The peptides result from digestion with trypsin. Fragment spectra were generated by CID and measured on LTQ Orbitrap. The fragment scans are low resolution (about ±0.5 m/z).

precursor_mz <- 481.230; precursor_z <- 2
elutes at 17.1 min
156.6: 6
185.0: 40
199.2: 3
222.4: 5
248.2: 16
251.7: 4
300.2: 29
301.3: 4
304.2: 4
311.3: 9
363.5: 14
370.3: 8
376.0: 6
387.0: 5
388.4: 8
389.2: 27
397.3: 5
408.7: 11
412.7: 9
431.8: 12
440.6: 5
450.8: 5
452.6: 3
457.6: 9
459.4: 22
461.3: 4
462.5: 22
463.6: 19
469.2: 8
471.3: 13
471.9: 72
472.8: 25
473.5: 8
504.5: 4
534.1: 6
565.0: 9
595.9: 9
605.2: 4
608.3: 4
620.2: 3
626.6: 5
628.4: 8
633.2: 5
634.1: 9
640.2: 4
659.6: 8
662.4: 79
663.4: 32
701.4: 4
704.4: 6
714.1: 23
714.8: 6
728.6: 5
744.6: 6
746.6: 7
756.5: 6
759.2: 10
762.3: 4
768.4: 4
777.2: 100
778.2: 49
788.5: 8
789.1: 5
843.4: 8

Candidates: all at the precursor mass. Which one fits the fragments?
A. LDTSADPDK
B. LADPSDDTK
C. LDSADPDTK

B. Matched b and y ions: 0 for A, 10 for B and 4 for C.

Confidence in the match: 98%
Fragment matches:
m/z 185.0: b2
m/z 248.2: y2
m/z 300.2: b3
m/z 389.2: y7(2+)
m/z 397.3: b4
m/z 471.9: p-H2O(2+)
m/z 565.0: y5
m/z 662.4: y6
m/z 663.4: y6+i
m/z 714.1: b7
m/z 759.2: y7-H2O
m/z 777.2: y7
m/z 778.2: y7+i